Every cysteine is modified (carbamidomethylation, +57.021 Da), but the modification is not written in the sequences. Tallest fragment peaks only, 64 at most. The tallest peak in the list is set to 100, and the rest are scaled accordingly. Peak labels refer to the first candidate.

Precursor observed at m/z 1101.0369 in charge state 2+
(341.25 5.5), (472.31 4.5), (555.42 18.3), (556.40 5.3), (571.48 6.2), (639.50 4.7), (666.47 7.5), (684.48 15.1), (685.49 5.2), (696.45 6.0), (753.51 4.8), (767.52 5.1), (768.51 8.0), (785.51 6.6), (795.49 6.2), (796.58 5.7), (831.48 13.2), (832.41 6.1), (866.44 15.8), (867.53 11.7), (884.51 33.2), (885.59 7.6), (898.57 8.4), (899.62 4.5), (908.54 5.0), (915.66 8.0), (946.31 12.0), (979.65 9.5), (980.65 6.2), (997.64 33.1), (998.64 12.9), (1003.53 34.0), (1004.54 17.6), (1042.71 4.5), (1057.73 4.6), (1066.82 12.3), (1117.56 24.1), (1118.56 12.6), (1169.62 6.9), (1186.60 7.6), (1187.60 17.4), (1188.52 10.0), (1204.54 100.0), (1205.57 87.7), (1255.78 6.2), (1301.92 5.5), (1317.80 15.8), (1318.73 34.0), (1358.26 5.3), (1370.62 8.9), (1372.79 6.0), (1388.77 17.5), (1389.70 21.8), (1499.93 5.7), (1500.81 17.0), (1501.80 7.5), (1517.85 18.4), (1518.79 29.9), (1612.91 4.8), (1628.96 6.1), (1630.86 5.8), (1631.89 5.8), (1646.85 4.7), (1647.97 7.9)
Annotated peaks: no assignments
Best hit: unassigned

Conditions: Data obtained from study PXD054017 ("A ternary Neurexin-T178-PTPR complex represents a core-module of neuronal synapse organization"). Species listed for the study: Mus musculus and Rattus norvegicus. Sample conditions: material: brain membrane fraction; treatment: affinity purification with anti-NRX1A; method: Orbitrap Elite, CID top10. The protein sample was treated with trypsin for digestion. Low-resolution MS/MS; allow 0.5 m/z on fragment masses.